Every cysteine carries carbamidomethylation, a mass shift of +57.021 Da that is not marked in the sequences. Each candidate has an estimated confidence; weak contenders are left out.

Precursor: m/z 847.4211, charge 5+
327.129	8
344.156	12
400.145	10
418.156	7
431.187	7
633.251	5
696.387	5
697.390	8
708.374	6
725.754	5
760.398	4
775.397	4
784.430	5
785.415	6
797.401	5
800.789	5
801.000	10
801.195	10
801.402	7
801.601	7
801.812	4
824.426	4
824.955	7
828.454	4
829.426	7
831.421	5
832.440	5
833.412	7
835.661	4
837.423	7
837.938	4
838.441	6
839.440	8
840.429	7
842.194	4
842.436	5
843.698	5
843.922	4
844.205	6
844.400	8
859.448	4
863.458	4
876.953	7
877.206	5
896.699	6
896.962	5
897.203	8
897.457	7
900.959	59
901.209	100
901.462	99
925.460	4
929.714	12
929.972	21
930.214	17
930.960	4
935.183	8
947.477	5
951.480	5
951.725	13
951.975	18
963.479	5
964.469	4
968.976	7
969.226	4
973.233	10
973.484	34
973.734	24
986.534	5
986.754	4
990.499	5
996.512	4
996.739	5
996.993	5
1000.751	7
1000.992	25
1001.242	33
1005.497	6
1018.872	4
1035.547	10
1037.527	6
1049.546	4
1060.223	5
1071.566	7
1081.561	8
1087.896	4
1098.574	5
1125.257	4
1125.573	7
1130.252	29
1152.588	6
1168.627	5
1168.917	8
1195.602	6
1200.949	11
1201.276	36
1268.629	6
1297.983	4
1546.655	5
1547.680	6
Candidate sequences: {"SQQSSDPDPNCVDRPVEGYLAVAVVRRSDTSLTWNSVK": "tentative, 60%", "none of these": "tentative, 40%"}
Neutral mass: 4232.069 Da
Annotated peaks: y9 (1035.547); y13++ (775.397); y14++ (824.955); y25+++ (935.183); y30+++ (1130.252); y32+++ (1200.949); b3 (344.156); b4 (431.187); b6 (633.251); b26+++ (947.477); y18-NH3++ (986.534); b3-NH3 (327.129); y32+++ isotope (1201.276)

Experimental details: The sample was obtained from Homo sapiens. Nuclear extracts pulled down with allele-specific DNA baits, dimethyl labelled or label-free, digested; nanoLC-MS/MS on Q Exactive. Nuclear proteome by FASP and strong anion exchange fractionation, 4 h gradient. The sample was digested using trypsin. The fragmentation method was HCD.